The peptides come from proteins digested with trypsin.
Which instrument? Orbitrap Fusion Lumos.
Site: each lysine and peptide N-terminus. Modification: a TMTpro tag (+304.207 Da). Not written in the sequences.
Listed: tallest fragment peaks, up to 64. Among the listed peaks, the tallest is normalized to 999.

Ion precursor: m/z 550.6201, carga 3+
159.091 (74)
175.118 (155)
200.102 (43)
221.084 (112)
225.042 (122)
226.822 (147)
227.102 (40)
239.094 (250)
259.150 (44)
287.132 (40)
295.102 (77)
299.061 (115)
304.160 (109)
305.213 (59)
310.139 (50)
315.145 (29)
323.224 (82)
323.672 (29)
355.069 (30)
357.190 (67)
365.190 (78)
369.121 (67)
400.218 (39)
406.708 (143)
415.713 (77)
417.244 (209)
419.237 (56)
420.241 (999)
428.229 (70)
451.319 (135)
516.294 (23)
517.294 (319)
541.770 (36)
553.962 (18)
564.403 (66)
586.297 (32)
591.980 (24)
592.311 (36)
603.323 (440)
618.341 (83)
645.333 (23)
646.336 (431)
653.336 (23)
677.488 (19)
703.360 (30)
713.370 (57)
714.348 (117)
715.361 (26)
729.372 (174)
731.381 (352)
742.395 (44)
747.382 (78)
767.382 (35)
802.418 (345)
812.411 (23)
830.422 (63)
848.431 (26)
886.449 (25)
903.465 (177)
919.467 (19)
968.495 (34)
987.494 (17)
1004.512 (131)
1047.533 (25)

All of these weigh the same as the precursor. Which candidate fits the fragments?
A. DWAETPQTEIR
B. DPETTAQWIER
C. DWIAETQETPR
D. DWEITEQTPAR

Option B: DPETTAQWIER. Per candidate, the matched b and y ions number 4 for A, 15 for B, 4 for C and 4 for D.

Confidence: confident
What each peak is: 175.12 y1+, 304.16 y2+, 417.24 y3+, 603.32 y4+, 731.38 y5+, 802.42 y6+, 903.47 y7+, 1004.51 y8+, 420.24 b1+, 517.29 b2+, 646.34 b3+, 747.38 b4+, 848.43 b5+, 919.47 b6+, 1047.53 b7+, 287.13 y2-NH3+, 400.22 y3-NH3+, 586.30 y4-NH3+, 713.37 y5-H2O+, 714.35 y5-NH3+, 357.19 y5-H2O++, 987.49 y8-NH3+, 729.37 b4-H2O+, 830.42 b5-H2O+, 618.34 a3+, 200.10 internal-AQ, 227.10 internal-PE, 315.15 internal-QW, 428.23 internal-QWI, 159.09 imm. W, 305.21 tag ion